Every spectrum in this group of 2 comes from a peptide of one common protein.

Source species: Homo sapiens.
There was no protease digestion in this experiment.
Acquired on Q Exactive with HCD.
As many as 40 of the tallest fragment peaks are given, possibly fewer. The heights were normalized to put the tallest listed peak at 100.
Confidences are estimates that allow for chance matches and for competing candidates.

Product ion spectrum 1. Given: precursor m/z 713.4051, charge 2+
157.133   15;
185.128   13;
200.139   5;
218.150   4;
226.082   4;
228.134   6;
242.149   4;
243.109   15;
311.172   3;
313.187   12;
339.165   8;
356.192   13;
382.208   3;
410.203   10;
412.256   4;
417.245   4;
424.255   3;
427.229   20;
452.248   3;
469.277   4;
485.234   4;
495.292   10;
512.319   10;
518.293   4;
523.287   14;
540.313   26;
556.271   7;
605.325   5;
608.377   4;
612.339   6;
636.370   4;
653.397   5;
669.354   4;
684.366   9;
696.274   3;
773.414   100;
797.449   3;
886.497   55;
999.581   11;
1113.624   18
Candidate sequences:
#1 ALQNIIPASTGAAKA, near certain
Ion assignments: 157.133 = a2, 185.128 = b2, 200.139 = y2-H2O, 218.150 = y2, 228.134 = int. NI, 242.149 = int. LQ, 243.109 = int. QN, 313.187 = b3, 356.192 = int. LQN, 410.203 = b4-NH3, 417.245 = y5, 427.229 = b4, 469.277 = int. LQNI, 485.234 = int. PASTGA, 512.319 = a5, 518.293 = y6, 523.287 = b5-NH3, 540.313 = b5, 605.325 = y7, 612.339 = y13-H2O(2+), 636.370 = b6-NH3, 653.397 = b6, 773.414 = y9, 886.497 = y10, 999.581 = y11, 1113.624 = y12

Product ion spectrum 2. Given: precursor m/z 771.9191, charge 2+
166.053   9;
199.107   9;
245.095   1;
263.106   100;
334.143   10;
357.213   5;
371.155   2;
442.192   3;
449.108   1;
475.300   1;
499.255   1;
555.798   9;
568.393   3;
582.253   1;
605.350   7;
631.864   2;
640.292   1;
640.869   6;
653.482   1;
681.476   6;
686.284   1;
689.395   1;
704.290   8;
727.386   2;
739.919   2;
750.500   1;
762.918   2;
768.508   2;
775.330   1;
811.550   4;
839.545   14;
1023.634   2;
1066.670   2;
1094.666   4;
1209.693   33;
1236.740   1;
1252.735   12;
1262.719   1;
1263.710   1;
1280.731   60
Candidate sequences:
#1 AKRVIISAPSADAPM[+15.9949], near certain
Ion assignments: 166.053 = y1, 199.107 = y2-CH4SO, 245.095 = y2-H2O, 263.106 = y2, 334.143 = y3, 371.155 = int. PSAD, 442.192 = int. PSADA, 568.393 = b5, 605.350 = b12(2+), 631.864 = b13-H2O(2+), 640.292 = y7-CH4SO, 640.869 = b13(2+), 653.482 = a6, 681.476 = b6, 686.284 = y7-H2O, 689.395 = b14(2+), 704.290 = y7, 739.919 = parent-CH4SO(2+), 750.500 = b7-H2O, 762.918 = parent-H2O(2+), 768.508 = b7, 775.330 = y8, 811.550 = a8, 839.545 = b8, 1023.634 = b10, 1066.670 = a11, 1094.666 = b11, 1209.693 = b12, 1252.735 = a13, 1262.719 = b13-H2O, 1263.710 = b13-NH3, 1280.731 = b13

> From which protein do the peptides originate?
Glyceraldehyde-3-phosphate dehydrogenase (GAPDH, P04406).

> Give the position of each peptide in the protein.
AKRVIISAPSADAPM (116-130), ALQNIIPASTGAAKA (202-216).

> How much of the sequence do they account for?
covered=30; length=335 residues; coverage=9%